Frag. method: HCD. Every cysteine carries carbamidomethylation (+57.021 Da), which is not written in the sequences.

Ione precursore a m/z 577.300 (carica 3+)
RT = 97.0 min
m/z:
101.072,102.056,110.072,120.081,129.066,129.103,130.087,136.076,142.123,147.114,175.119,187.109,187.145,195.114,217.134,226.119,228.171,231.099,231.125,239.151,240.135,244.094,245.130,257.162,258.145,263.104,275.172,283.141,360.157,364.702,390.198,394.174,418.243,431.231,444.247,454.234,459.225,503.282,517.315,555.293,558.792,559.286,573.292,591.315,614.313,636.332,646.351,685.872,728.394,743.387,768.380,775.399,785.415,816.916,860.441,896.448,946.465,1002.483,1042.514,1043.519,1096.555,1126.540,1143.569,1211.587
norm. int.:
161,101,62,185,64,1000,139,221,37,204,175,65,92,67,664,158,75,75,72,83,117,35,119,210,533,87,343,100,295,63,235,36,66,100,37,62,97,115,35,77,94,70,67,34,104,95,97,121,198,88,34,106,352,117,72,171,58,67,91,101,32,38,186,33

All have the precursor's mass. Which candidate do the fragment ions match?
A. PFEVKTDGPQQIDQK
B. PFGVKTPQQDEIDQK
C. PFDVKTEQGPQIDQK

C, that is, PFDVKTEQGPQIDQK.

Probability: 99%
Peak annotations: 101.072 [imm Q], 102.056 [imm E], 120.081 [imm F], 129.103 [y1-H2O], 130.087 [y1-NH3], 147.114 [y1], 217.134 [a2], 226.119 [int PQ], 228.171 [int VK], 231.099 [int TE], 244.094 [int DQ], 245.130 [b2], 257.162 [y2-H2O], 258.145 [y2-NH3], 263.104 [int FD], 275.172 [y2], 283.141 [int QGP], 360.157 [b3], 364.702 [y6 2+], 390.198 [y3], 431.231 [a4], 444.247 [int DVKT], 454.234 [int PQID], 459.225 [b4], 503.282 [y4], 614.313 [b11 2+], 636.332 [y11 2+], 685.872 [y12 2+], 728.394 [y6], 743.387 [y13 2+], 768.380 [y7-NH3], 785.415 [y7], 816.916 [y14 2+], 896.448 [y8-NH3], 1002.483 [b9], 1042.514 [y9], 1043.519 [y9 iso1], 1126.540 [y10-NH3], 1143.569 [y10]